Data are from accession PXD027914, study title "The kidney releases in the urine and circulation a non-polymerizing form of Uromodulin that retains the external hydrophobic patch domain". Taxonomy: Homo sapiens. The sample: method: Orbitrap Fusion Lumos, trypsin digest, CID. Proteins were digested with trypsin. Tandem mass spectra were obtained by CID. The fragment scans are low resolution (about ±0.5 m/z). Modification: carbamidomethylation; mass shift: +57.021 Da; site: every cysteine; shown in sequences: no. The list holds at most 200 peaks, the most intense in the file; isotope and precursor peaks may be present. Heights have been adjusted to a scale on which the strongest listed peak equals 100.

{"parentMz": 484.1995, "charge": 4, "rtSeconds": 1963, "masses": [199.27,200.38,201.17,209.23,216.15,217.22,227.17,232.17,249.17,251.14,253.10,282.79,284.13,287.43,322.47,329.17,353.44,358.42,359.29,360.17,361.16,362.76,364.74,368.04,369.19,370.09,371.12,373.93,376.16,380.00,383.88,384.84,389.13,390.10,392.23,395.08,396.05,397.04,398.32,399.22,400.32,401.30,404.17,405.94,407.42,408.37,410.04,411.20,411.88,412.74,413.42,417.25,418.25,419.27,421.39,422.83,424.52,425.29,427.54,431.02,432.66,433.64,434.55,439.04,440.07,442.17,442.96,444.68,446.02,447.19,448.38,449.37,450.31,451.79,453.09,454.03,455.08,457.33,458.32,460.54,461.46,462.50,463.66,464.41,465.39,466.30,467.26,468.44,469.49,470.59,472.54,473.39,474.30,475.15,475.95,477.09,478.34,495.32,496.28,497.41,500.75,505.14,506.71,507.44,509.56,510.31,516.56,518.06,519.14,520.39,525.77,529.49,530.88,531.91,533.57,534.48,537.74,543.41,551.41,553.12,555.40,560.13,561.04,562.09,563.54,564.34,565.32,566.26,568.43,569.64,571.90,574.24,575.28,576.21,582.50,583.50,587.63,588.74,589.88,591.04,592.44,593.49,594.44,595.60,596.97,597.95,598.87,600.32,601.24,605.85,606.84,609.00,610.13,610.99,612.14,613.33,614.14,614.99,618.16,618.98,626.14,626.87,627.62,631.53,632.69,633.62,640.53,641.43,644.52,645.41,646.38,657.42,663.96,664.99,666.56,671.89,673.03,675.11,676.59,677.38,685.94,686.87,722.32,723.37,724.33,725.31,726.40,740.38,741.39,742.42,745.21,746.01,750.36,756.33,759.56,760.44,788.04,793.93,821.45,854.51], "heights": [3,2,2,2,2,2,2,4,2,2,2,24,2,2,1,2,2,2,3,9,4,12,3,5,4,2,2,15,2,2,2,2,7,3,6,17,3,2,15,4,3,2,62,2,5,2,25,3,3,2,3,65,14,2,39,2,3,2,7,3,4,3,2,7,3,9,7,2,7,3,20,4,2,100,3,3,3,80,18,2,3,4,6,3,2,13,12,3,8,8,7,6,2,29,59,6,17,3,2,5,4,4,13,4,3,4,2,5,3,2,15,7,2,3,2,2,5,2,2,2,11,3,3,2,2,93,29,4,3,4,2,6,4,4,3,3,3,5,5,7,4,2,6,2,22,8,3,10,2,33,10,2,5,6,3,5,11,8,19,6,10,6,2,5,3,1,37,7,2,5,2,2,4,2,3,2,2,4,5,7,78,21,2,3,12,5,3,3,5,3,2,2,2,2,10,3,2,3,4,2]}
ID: HEEGHMLN[+0.9840]CTCFGQGR - weak, 55%
Identified fragments:
* 232.17 = y2
* 282.79 = y5++
* 360.17 = y3
* 362.76 = y6++
* 404.17 = b10+++
* 417.25 = y4
* 418.25 = y4 M+1
* 466.30 = b8-H2O++
* 475.15 = b8++
* 506.71 = b12+++
* 525.77 = b13+++
* 555.40 = b9++
* 564.34 = y5
* 565.32 = y5 M+1
* 596.97 = b10-H2O++
* 605.85 = b10++
* 685.94 = b11++
* 724.33 = y6
* 725.31 = y6 M+1
* 759.56 = b12++